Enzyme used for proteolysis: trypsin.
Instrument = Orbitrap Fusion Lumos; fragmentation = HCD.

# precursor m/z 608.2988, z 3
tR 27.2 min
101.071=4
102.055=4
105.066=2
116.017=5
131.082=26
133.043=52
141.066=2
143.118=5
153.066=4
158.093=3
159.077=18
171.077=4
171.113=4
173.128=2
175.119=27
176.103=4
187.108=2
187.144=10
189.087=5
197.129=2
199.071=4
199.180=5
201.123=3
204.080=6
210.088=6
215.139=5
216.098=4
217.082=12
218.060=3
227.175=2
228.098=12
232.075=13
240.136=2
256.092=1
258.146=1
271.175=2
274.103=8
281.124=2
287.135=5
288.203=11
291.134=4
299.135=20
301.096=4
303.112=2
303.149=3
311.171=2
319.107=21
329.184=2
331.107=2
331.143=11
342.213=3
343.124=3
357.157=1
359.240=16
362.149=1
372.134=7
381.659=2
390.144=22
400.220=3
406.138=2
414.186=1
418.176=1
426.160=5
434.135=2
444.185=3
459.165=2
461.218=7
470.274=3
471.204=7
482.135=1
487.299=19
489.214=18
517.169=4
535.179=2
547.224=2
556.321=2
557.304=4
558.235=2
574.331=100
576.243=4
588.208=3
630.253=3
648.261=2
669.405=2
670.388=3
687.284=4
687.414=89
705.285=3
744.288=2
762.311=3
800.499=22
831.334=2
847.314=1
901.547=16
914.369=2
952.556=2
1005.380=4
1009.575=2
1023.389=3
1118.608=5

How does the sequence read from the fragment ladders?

Precursor at m/z 608.2988 and 3+, hence neutral mass 1821.875 Da.

From a start of water plus a proton (19.018), the y ions read from the C-terminal end:
y1 175.119: +156.101 = R
y2 288.203: +113.084 = L/I
y3 359.240: +71.037 = A
y4 487.299: +128.059 = Q
y5 574.331: +87.032 = S
y6 687.414: +113.083 = L/I
y7 800.499: +113.085 = L/I
y8 901.547: +101.048 = T
y10 1118.608: +217.061 = a gap (could be C(+57.02) + G, in either order)
Gap between the last y ion and the whole peptide (MH+): 704.27 = a gap, not read here

b fragments, read from the N-terminus, starting with one proton (1.007):
b2 159.077: +158.070 = a gap (could be A + S, or G + T, in either order)
b3 319.107: +160.030 = C(+57.02)
b4 390.144: +71.037 = A
b5 489.214: +99.070 = V
b6 576.243: +87.029 = S
b7 705.285: +129.042 = E
b8 762.311: +57.026 = G
b10 1023.389: +261.078 = a gap (could be C(+57.02) + T, or M(+15.99) + N, in either order)

Across the two ladders, b 762.311 to the complement of y 901.547: 160.03 = C(+57.02)

The steps fix <158.070>C[Carbamidomethyl]AVSEGC[Carbamidomethyl]TLLSQALR, where a mass stands for residues that they leave open. Read L as L or I.

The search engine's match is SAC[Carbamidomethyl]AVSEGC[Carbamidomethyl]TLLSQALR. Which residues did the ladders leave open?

- SA: calculated 158.069, observed 158.070
Calculated mass 1821.871 Da; observed 1821.875 Da.

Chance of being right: 99%
Matched peaks:
y1	175.119
y2	288.203
y3	359.240
y4	487.299
y5	574.331
y6	687.414
y7	800.499
y8	901.547
y10	1118.608
b2	159.077
b3	319.107
b4	390.144
b5	489.214
b6	576.243
b7	705.285
b8	762.311
b10	1023.389
y1-NH3	158.093
y2-NH3	271.175
y3-NH3	342.213
y4-NH3	470.274
y5-H2O	556.321
y5-NH3	557.304
y6-H2O	669.405
y6-NH3	670.388
b2-H2O	141.066
b3-H2O	301.096
b4-H2O	372.134
b5-H2O	471.204
b6-H2O	558.235
b10-H2O	1005.380
a2	131.082
a4	362.149
a5	461.218
internal AV-CO	143.118
internal AV	171.113
internal LS-CO	173.128
internal VS	187.108
internal TL-CO	187.144
internal SE-CO	189.087
internal TL-H2O	197.129
internal SE-H2O	199.071
internal LL-CO	199.180
internal LS	201.123
internal AC[Carbamidomethyl]-CO	204.080
internal TL	215.139
internal SQ	216.098
internal SE	217.082
internal GC[Carbamidomethyl]	218.060
internal LL	227.175
internal AC[Carbamidomethyl]	232.075
internal AVS-H2O	240.136
internal SEG-H2O	256.092
internal AVS	258.146
internal SEG	274.103
internal SQA	287.135
internal AC[Carbamidomethyl]A	303.112
internal LSQ-H2O	311.171
internal LSQ	329.184
internal C[Carbamidomethyl]AV	331.143
internal LSQA	400.220
internal C[Carbamidomethyl]AVS	418.176
internal SEGC[Carbamidomethyl]	434.135
imm. Q	101.071
imm. E	102.055
imm. C(cam)	133.043